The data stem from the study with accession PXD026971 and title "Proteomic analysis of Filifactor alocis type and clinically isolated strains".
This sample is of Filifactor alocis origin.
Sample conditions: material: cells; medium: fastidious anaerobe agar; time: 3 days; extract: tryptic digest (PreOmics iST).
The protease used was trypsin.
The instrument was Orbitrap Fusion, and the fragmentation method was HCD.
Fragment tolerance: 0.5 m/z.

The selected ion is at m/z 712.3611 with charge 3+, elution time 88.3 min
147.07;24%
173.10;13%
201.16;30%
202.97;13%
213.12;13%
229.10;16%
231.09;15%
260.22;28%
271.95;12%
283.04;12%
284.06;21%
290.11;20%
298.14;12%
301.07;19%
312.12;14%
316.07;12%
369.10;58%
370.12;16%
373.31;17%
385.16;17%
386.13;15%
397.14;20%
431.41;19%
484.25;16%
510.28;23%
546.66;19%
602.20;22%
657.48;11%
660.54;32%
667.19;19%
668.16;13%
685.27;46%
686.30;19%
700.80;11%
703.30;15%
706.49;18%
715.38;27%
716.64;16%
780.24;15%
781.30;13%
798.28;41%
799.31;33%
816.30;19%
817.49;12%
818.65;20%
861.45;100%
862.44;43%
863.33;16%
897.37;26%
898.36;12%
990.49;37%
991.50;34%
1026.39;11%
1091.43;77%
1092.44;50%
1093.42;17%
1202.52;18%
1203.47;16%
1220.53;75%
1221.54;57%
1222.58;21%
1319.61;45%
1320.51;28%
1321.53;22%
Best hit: QGDISDSIVETEFGFHIIK - very strong
PTMs: none
Intensity explained: 63%
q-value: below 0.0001
Source protein: PPIC-type PPIASE domain protein (HMPREF0389_00275, D6GRR9)
Residues: 264-282
Order not fixed by the main ion series: Q1-D3, I4-S7, F13-G14
Peak identities: {"y7": 861.45, "y9": 1091.43, "y10": 1220.53, "y10 iso1": 1221.54, "y9 iso1": 1092.44, "b7-H2O": 685.27, "y11": 1319.61, "y7 iso1": 862.44, "b8-H2O": 798.28, "y8": 990.49, "y11++": 660.54, "y11 iso1": 1320.51, "y2": 260.22, "b9-H2O": 897.37, "y1": 147.07, "y4": 510.28, "b3-NH3": 284.06, "b4-NH3": 397.14, "b3": 301.07, "y9++": 546.66, "y7++": 431.41, "b8": 816.30, "b7-H2O iso1": 686.30, "y10-H2O": 1202.52, "prec-H2O+++": 706.49, "y3": 373.31, "y10-H2O iso1": 1203.47, "b7": 703.30, "b9-H2O iso1": 898.36, "b3-H2O": 283.04, "b8 iso1": 817.49, "b10-H2O": 1026.39, "y5": 657.48}